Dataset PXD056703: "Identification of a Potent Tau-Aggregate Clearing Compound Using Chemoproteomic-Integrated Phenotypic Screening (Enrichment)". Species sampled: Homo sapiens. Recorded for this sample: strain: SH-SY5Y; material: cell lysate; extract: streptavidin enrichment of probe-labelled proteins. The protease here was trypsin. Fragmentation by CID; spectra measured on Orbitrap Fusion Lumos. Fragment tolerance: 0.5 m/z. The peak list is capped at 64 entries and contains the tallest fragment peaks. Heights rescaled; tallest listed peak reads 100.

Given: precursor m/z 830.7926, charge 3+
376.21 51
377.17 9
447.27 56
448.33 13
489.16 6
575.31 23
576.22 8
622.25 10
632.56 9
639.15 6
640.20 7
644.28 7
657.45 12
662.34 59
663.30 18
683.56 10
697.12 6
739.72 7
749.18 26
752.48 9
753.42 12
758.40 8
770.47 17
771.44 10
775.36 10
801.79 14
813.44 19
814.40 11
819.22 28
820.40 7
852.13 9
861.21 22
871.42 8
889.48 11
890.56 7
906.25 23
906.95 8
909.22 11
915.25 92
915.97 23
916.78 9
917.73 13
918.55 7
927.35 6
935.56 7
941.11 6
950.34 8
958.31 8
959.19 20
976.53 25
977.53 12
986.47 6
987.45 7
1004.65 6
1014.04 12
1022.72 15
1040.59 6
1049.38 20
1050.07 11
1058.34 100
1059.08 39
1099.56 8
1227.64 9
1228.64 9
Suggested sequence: QQLSSLITDLQSSISNLSQAK[+229.1629] [0.99]
Molecular formula: C103[13C]4H185N28[15N]O38 | Mass error: +0.8 ppm | Share of listed intensity explained: 62% | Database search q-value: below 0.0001 | Source protein: Nuclear mitotic apparatus protein 1 (NUMA1, Q14980) | Location: 462-482 | Taxon: Homo sapiens | Stretches of unproven order: Q1-L6, S12-I14
Fragment matches:
376.21	y1 +K[+229.1629]
447.27	y2 +A
575.31	y3 +Q
662.34	y4 +S
775.36	y5 +L
889.48	y6 +N
976.53	y7 +S
632.56	y10(2+) +SSI
861.21	y14(2+)
917.73	y15(2+) +I
657.45	b6
770.47	b7 +I
871.42	b8 +T
986.47	b9 +D
1099.56	b10 +L
1227.64	b11 +Q
915.25	b17(2+)
1022.72	b19(2+) +SQ
1058.34	b20(2+) +A
644.28	y4-H2O
640.20	b6-NH3
753.42	b7-NH3 or y12(2+)
758.40	y5-NH3 or b14(2+)
377.17	y1+i
448.33	y2+i
576.22	y3+i
663.30	y4+i
771.44	b7+i
890.56	y6+i
977.53	y7+i
1228.64	b11+i